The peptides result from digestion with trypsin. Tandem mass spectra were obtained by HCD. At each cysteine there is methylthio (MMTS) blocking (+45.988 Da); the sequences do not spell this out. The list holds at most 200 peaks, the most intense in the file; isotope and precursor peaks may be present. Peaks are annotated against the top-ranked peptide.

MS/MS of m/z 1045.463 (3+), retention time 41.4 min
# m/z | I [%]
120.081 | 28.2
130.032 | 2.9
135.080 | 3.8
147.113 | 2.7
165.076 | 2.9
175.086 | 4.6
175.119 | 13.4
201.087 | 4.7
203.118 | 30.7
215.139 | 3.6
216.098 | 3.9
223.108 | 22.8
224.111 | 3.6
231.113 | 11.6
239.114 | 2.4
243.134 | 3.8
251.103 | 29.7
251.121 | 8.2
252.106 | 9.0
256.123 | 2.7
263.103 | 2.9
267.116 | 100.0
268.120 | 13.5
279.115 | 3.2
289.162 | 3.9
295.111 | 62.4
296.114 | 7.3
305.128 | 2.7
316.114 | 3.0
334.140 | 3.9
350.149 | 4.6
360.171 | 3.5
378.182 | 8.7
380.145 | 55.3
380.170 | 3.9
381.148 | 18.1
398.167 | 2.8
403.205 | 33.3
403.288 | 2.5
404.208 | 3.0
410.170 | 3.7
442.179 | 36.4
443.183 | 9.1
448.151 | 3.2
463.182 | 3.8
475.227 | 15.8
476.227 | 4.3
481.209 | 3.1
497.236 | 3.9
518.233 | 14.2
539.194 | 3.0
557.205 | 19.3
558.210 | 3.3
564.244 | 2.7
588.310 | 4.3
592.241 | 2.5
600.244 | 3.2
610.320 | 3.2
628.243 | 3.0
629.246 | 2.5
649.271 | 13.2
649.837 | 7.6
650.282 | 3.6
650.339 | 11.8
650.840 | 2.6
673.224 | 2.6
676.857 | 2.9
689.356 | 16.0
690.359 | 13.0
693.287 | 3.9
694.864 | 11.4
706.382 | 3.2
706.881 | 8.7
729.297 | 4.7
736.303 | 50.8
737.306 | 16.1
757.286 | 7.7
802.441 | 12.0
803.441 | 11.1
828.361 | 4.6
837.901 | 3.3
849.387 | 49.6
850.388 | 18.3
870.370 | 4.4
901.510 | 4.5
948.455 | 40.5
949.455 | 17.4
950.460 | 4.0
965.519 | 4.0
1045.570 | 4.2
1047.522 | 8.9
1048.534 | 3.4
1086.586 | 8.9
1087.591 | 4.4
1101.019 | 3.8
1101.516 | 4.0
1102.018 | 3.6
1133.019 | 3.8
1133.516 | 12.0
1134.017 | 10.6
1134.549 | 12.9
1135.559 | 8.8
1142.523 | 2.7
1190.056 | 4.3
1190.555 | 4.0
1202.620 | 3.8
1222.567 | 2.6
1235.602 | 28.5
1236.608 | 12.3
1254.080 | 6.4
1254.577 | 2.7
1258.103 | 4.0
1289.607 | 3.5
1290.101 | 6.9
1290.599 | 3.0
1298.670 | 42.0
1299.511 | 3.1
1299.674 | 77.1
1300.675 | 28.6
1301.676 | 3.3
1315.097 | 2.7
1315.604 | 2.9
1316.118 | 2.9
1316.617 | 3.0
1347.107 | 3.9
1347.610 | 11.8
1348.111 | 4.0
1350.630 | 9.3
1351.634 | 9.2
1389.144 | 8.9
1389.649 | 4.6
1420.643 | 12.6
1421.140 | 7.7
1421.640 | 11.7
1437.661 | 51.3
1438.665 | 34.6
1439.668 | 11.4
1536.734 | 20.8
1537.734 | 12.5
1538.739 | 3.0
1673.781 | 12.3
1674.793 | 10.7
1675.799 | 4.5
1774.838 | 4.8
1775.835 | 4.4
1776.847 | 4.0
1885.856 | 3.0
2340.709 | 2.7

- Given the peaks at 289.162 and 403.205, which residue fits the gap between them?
  The difference is 114.043, which corresponds to asparagine (N), residue mass 114.043.

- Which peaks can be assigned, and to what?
  immonium F at 120.081, y1 at 175.119, int. AE at 201.087, int. EL-28 at 215.139, int. SQ at 216.098, b2-64 at 231.113, int. TH at 239.114, int. EL at 243.134, y4-17^2 at 251.103, int. FD at 263.103, a2 at 267.116, a2 13C at 268.120, y2 at 289.162, b2 at 295.111, b2 13C at 296.114, int. DAE at 316.114, int. FDA at 334.140, b3-64 at 378.182, y3 at 403.205, y3 13C at 404.208, int. FFD at 410.170, b3 at 442.179, b3 13C at 443.183, int. SMDN at 448.151, int. FDAE at 463.182, int. FFDA at 481.209, y4 at 518.233, b4-18 at 539.194, b4 at 557.205, b4 13C at 558.210, b5-64 at 564.244, a5 at 600.244, b5 at 628.243, b5 13C at 629.246, y5 at 649.271, b6-64 at 693.287, y6 at 736.303, y6 13C at 737.306, b6 at 757.286, y7 at 849.387, y7 13C at 850.388, b7 at 870.370, y8 at 948.455, y8 13C at 949.455, y8 13C2 at 950.460, y9 at 1047.522, y9 13C at 1048.534, y20-64^2 at 1101.019, y20-64^2 13C at 1101.516, y20-64^2 13C2 at 1102.018, y20^2 at 1133.019, y10 at 1134.549, y10 13C at 1135.559, y11 at 1235.602, y11 13C at 1236.608, y22^2 at 1254.080, y22^2 13C at 1254.577, y23^2 at 1289.607, y23^2 13C at 1290.101, y23^2 13C2 at 1290.599, y24^2 at 1347.107, y24^2 13C at 1347.610, y24^2 13C2 at 1348.111, y12 at 1350.630, y12 13C at 1351.634, y25^2 at 1420.643, y25^2 13C at 1421.140, y25^2 13C2 at 1421.640, y13 at 1437.661, y13 13C at 1438.665, y13 13C2 at 1439.668, y14 at 1536.734, y14 13C at 1537.734, y14 13C2 at 1538.739, y15 at 1673.781, y15 13C at 1674.793, y15 13C2 at 1675.799, y16 at 1774.838, y16 13C at 1775.835, y16 13C2 at 1776.847, y17-17 at 1885.856

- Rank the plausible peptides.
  {"M[Oxidation]FFDAELSQM[Oxidation]QTHVSDTSVVLSMDNNR": "99%"}

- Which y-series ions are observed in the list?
  y1, y2, y3, y4, y5, y6, y7, y8, y9, y10, y11, y12, y13, y14, y15, y16, y20, y22, y23, y24 and y25.

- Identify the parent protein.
  Keratin, type II cytoskeletal 5 (KRT5, P13647, Homo sapiens), residues 305 to 331.

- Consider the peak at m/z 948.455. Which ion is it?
  The peak at m/z 948.455 comes from y8, that is, the last 8 residues (VLSMDNNR), charge 1+.

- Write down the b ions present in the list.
  b2, b3, b4, b5, b6 and b7.